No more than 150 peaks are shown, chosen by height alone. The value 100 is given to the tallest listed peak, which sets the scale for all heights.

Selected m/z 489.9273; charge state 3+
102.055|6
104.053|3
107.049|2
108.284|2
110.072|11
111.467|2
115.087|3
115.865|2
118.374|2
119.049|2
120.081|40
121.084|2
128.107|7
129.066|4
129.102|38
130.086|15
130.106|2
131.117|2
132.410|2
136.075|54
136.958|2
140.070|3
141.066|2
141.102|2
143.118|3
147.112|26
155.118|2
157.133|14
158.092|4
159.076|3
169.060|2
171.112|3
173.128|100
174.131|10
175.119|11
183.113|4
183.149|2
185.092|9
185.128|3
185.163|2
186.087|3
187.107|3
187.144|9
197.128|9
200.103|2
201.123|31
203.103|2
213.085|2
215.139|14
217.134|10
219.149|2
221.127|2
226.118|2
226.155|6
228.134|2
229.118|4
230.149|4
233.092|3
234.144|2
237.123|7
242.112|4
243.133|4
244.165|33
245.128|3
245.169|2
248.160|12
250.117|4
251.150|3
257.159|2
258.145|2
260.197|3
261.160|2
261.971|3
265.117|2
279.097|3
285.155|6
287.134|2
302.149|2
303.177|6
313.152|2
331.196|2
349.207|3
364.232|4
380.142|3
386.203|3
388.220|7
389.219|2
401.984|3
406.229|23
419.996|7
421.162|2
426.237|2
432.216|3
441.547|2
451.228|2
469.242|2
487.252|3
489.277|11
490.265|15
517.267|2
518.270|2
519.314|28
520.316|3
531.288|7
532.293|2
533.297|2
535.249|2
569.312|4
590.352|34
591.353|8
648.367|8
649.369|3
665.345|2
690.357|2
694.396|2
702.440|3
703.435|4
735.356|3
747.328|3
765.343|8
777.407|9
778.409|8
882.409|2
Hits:
1) VGQTTYDIALGTTK [99%]
Modifications: none
Theoretical neutral mass: 1466.7617 Da
Error: -1.1 ppm
Intensity explained: 34%
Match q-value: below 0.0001
Labelled peaks: immonium Y (136.075), a2 (129.102), y6 (590.352), y5 (519.314), y1 (147.112), y4 (406.229), y1-NH3 (130.086), y2 (248.160), y6 13C (591.353), b7 (765.343), y4-H2O (388.220), b3 (285.155), y7 (703.435), y2-H2O (230.149), internal TYD (380.142), b4 (386.203), b7-H2O (747.328), y3 (349.207), b5 (487.252), y5 13C (520.316), y3-H2O (331.196), internal GQT (287.134), b5-H2O (469.242), a3 (257.159), a2 13C (130.106)

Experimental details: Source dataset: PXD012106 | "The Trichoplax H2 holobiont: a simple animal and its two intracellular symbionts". Species: Trichoplax sp. H2. Recorded for this sample: material: whole animals. For digestion, trypsin was used. Fragmentation was carried out by HCD, with Q Exactive as the instrument.